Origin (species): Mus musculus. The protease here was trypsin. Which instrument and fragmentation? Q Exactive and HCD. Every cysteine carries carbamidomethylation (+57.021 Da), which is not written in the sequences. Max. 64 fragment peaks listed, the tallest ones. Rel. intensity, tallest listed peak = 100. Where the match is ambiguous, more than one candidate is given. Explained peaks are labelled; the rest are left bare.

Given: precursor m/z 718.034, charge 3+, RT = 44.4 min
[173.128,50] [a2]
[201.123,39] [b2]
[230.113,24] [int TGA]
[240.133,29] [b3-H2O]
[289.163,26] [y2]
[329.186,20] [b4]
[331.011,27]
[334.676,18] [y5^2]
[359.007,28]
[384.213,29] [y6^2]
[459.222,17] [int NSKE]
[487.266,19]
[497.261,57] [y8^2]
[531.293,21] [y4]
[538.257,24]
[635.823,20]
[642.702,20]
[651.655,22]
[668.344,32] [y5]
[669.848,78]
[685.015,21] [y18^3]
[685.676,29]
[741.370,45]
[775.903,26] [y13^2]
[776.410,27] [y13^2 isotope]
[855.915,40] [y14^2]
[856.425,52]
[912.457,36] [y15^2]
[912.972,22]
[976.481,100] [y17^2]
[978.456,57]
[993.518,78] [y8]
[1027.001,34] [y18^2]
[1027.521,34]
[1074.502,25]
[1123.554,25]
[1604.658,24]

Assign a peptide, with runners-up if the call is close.
  VTGAICVNSKEPEVHLENR - 99%